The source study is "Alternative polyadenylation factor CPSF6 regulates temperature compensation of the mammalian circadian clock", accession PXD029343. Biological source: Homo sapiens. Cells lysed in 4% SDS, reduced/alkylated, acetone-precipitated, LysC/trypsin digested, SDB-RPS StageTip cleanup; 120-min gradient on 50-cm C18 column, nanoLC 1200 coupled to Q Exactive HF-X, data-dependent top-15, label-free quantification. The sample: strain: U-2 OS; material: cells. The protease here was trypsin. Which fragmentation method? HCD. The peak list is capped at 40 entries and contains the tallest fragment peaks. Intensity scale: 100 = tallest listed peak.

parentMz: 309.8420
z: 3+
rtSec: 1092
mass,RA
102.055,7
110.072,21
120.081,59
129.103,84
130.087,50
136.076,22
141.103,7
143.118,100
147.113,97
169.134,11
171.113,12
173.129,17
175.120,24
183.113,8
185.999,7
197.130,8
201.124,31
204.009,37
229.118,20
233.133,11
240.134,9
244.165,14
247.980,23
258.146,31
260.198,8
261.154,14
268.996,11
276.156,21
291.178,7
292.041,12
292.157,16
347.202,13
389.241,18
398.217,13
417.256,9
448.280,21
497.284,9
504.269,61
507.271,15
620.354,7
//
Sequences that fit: {"GLM[+15.9949]LVHNK": "99%"}
Modified residues: oxidation on M3; Calculated monoisotopic mass: 926.5008 Da; Mass error: +3.7 ppm; Bonds covered: 5 of 7
Fragment annotation: 110.07 Imm-H; 129.10 y1-H2O; 130.09 y1-NH3; 143.12 a2; 147.11 y1; 171.11 b2; 261.15 y2; 398.22 y3; 497.28 y4